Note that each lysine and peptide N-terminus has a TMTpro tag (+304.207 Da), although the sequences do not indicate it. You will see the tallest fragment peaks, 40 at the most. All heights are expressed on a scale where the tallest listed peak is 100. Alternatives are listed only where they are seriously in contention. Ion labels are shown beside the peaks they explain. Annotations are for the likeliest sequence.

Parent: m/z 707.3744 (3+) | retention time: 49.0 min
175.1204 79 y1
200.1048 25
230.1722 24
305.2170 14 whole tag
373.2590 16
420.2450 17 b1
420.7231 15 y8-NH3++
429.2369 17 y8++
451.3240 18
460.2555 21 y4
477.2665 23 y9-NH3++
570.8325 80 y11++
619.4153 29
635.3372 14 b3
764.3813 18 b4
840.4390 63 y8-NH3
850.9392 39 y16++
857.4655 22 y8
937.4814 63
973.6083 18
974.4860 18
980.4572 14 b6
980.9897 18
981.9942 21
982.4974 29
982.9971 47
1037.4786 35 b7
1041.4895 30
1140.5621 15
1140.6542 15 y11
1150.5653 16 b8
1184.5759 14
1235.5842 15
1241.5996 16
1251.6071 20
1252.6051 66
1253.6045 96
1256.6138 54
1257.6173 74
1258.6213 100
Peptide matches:
* DSQETDGLLPGSRPSTR (prob. 99%)
Modifications: only the fixed ones
Theoretical neutral mass: 2119.0830 Da
Precursor mass error: +8.6 ppm
Matched intensity: 38%
Source protein: Otoferlin (Otof, Q9ESF1)
Residues: 144-160
Species: Mus musculus
Neutral mass: 2119.101 Da
Order not fixed by the main ion series: S2-Q3, T5-D6, P10-R13, P14-T16
Probably mixed in: GDFSSNEVVR, charge 2, m/z 707.37; its peaks: 373.2590 (y3), 937.4814 (y8), 1041.4895 (b7), 1140.5621 (b8)

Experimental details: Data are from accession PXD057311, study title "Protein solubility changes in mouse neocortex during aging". Derived from Mus musculus. Recorded for this sample: run type: fraction series; material: neocortex; fraction: basic pH fraction 42. The protease here was trypsin. The measurements used Orbitrap Exploris 480 as the mass spectrometer and HCD for fragmentation.